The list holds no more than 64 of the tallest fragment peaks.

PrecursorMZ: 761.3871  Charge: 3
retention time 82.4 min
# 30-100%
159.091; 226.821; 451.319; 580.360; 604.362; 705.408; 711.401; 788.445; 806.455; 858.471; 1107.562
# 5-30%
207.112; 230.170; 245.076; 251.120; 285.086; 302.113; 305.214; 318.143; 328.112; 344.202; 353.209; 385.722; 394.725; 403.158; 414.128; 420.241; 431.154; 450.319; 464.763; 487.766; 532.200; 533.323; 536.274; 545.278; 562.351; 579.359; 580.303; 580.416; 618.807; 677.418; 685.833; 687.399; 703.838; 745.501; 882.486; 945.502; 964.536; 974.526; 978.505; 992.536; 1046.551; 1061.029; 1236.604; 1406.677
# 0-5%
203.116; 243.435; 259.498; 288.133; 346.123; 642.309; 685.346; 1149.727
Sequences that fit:
* (tmtpro)-DLATTWDETSFMEK(tmtpro): secure, 99%
Modified residues: a TMTpro tag on the N-terminus and a TMTpro tag on K14
Monoisotopic mass: 2281.1433 Da
Intensity explained: 74%
Backbone bonds with an ion: 13 of 13
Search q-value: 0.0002
Species: Bdellovibrio bacteriovorus
Neutral mass: 2281.139 Da
Annotated peaks: immonium W (159.091), int(DE) (245.076), int(TW) (288.133), int(WD) (302.113), whole tag (305.214), int(DET-H2O) (328.112), int(DET) (346.123), int(TWD) (403.158), b1 (420.241), int(WDE) (431.154), y1 (451.319), int(TWDE) (532.200), b2 (533.323), y2-H2O (562.351), y2 (580.360), b3 (604.362), a4 (677.418), b4-H2O (687.399), b4 (705.408), y3 (711.401), b5-H2O (788.445), b5 (806.455), y4 (858.471), y5 (945.502), a6 (964.536), b6-H2O (974.526), b6 (992.536), y6 (1046.551), b7 (1107.562), b8 (1236.604), b10-H2O (1406.677)

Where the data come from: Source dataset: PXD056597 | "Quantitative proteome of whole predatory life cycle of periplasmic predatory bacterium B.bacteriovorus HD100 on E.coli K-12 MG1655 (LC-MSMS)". Taxon: Bdellovibrio bacteriovorus HD100. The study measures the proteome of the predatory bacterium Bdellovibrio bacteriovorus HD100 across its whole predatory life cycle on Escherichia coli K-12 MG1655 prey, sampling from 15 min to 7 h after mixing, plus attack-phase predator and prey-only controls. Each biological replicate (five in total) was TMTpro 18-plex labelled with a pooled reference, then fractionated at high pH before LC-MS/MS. The sample: strain: HD100 and K-12 MG1655; material: cell pellet; genotype: wild type; medium: Ca/HEPES buffer. The sample was digested using trypsin. The measurements were made on Orbitrap Fusion Lumos.